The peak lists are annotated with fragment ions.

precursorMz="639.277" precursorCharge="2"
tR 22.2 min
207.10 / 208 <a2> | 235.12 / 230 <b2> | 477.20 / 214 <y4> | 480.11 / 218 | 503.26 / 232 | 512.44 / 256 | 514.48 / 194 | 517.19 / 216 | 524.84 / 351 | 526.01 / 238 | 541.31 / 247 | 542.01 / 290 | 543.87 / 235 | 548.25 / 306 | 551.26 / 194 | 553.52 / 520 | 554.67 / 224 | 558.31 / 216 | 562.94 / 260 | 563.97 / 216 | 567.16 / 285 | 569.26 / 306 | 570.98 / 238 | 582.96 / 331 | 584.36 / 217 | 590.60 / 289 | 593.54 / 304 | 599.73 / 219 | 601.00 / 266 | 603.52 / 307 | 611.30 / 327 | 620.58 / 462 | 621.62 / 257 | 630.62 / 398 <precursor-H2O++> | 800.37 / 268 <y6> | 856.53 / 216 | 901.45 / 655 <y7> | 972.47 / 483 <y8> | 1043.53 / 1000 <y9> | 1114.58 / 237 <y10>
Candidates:
1. YAAATC[+57.0215]YNSEK | 0.99
Modified residues: carbamidomethylation on C6
Molecular formula: C54H80N14O20S
Monoisotopic mass: 1276.5394 Da
Bond coverage: 6 of 10
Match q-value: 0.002
Precursor neutral mass: 1276.539 Da
Residues whose order the peaks leave open: C6-Y7, N8-K11

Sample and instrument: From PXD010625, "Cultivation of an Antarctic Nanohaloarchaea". Sample conditions: run type: fraction series; organism: Candidatus Nanohaloarchaeum antarcticus with Halorubrum lacusprofundi (enrichment co-culture); material: cells (whole cell protein extract); extract: SDS-PAGE gel slice, in-gel trypsin digest; fraction: gel slice 175-315 kDa. Digest: trypsin. Instrument | Orbitrap Fusion Lumos. Low-resolution MS/MS; allow 0.5 m/z on fragment masses.